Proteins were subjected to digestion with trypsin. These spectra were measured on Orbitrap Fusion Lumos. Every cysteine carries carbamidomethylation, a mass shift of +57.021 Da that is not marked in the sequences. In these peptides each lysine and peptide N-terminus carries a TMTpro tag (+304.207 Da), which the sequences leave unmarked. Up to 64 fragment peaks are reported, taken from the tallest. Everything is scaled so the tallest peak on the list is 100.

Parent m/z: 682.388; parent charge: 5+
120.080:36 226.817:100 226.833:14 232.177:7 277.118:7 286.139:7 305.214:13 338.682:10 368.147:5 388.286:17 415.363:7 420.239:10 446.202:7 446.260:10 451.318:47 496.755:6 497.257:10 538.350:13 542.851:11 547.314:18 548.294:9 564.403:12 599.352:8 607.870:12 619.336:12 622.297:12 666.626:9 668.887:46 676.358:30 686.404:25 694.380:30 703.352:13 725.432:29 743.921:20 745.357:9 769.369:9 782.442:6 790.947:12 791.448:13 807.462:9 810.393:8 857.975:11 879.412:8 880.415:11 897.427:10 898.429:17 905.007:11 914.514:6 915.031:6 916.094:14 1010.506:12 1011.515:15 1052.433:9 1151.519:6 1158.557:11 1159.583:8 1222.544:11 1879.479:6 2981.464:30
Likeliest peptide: DQAGIDKIMIDLDGTENKSK (99%)
Cleavages seen: 14 of 19
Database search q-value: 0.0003
Fragment matches:
286.139 GID internal
305.214 tag ion
420.239 b1
451.318 y1
538.350 y2
542.851 y4++
548.294 b2
619.336 b3
668.887 b7++
676.358 b4
686.404 y7++
725.432 b8++
743.921 y8++
782.442 b9-NH3++
790.947 b9++
791.448 y9-H2O++
857.975 y10++
905.007 b11++
914.514 y11++